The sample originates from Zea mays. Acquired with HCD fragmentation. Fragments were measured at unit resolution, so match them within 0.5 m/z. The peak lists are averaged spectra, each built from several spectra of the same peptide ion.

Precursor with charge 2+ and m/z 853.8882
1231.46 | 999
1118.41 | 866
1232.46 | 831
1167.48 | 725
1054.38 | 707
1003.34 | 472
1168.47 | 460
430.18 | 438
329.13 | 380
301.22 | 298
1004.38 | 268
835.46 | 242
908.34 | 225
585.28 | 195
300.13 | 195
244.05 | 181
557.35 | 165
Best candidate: FGTGILDDDDM(ox)NHLK, 0.60
Explained peaks:
y8: 1003.34
y8 M+1: 1004.38
y9: 1118.41
y10: 1231.46
y10 M+1: 1232.46